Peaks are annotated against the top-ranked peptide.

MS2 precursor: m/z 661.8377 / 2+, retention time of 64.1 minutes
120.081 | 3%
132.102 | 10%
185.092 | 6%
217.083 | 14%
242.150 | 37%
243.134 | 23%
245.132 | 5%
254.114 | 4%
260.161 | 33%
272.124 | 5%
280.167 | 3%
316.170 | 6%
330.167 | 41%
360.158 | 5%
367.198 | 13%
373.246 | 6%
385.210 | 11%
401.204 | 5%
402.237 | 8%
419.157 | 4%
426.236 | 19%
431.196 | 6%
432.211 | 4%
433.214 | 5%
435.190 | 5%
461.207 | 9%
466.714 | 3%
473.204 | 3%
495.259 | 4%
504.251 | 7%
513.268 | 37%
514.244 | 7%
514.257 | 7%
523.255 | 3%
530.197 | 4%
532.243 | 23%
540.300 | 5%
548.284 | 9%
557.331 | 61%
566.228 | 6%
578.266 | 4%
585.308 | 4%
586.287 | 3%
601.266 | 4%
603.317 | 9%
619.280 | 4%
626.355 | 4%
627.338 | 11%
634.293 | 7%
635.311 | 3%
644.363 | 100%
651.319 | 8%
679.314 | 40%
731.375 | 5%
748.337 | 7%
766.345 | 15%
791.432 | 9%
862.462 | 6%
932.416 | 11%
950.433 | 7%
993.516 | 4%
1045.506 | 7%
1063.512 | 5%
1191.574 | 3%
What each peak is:
mz,ion
132.102,y1 +L
260.161,y2 +Q
373.246,y3 +L
557.331,y5 +PS
644.363,y6 +S
791.432,y7 +F
862.462,y8 +A
993.516,y9 +M
217.083,b2 +TD
330.167,b3 +L
461.207,b4 +M
532.243,b5 +A
679.314,b6 +F
766.345,b7 +S
950.433,b9 +PS
1063.512,b10 +L
1191.574,b11 +Q
242.150,y2-H2O
243.134,y2-NH3
540.300,y5-NH3
626.355,y6-H2O
627.338,y6-NH3
748.337,b7-H2O
932.416,b9-H2O
1045.506,b10-H2O
433.214,a4
504.251,a5
651.319,a6
185.092,int. SP
245.132,int. LM
254.114,int. SPS-H2O
272.124,int. SPS
316.170,int. LMA
360.158,int. DLM
385.210,int. SPSL
426.236,int. PSLQ
431.196,int. DLMA
120.081,imm F
Best candidate: TDLMAFSPSLQL, secure
Precursor mass error: +1.6 ppm
Explained intensity: 78%
Protein match: Protocadherin alpha-12 (PCDHA12, Q9UN75)
Organism: Homo sapiens
Order not shown by the fragments: T1-D2, P8-S9

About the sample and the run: The sample under study is from Homo sapiens. The experiment used HCD for fragmentation.